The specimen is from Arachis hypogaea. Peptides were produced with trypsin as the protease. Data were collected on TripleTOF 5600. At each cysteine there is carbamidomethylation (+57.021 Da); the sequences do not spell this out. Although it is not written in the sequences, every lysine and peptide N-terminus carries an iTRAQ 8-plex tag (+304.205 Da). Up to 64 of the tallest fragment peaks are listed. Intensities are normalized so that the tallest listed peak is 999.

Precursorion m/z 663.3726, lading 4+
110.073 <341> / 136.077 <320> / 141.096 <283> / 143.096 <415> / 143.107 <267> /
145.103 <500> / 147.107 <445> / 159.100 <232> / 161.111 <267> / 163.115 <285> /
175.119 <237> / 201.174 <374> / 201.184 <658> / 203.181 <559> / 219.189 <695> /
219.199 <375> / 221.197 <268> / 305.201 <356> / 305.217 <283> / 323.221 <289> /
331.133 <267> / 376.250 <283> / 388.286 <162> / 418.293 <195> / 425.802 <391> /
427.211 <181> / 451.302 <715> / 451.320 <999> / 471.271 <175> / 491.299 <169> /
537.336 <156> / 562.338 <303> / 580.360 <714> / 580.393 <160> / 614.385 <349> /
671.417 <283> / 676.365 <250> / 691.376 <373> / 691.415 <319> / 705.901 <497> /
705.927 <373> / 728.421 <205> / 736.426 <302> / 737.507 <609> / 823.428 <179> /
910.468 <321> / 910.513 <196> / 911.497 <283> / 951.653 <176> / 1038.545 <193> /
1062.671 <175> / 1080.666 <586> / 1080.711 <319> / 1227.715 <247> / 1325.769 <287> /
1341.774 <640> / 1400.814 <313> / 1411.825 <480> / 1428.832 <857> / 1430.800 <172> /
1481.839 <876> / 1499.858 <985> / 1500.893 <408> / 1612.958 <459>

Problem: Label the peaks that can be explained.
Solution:
* 425.802 = b2++
* 451.320 = y1
* 580.360 = y2
* 614.385 = b5++
* 705.901 = b7-H2O++
* 737.507 = b1
* 910.468 = y5
* 951.653 = b3
* 1038.545 = y6
* 1062.671 = b4-H2O
* 1080.666 = b4
* 1341.774 = b6
* 1411.825 = b7-NH3
* 1428.832 = b7
* 1481.839 = b8-H2O
* 1499.858 = b8
* 1612.958 = b9

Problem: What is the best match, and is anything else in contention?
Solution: KITEFNSALQSDQEK [99%]

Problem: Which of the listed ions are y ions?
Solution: y1, y2, y5 and y6.

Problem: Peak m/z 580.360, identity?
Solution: The peak at m/z 580.360 is y2: the last 2 residues (EK), charge 1+.